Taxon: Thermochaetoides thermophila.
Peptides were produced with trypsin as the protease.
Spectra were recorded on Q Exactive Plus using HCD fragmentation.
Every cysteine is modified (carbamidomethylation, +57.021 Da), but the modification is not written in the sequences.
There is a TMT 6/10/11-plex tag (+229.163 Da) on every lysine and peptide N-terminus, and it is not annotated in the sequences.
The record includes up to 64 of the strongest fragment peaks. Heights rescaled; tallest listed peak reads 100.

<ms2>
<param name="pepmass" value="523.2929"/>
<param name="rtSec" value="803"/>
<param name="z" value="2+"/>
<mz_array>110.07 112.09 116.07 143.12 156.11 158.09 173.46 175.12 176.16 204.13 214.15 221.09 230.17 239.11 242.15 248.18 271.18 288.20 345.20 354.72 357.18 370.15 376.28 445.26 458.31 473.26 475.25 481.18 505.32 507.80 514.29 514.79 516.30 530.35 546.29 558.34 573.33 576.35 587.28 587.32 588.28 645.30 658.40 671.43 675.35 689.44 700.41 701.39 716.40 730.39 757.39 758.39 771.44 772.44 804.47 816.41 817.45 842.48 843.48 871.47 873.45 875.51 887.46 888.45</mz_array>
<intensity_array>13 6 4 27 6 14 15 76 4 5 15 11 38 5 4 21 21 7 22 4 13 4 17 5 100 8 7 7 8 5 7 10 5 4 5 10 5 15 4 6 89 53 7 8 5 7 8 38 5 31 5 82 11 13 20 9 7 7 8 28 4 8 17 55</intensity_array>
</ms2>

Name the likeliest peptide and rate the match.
{"DQDGILR": 0.99}

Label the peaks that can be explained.
| m/z | ion |
|---|---|
| 112.09 | immonium R-NH3 |
| 158.09 | y_1-NH3 |
| 175.12 | y_1 |
| 230.17 | whole tag |
| 271.18 | y_2-NH3 |
| 288.20 | y_2 |
| 345.20 | b_1 |
| 445.26 | a_2 |
| 458.31 | y_4 |
| 473.26 | b_2 |
| 514.29 | parent-H2O^2 |
| 573.33 | y_5 |
| 588.28 | b_3 |
| 645.30 | b_4 |
| 701.39 | y_6 |
| 730.39 | a_5 |
| 758.39 | b_5 |
| 843.48 | a_6 |
| 871.47 | b_6 |

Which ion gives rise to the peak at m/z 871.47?
m/z 871.47: b_6, the first 6 residues (DQDGIL), charge 1+.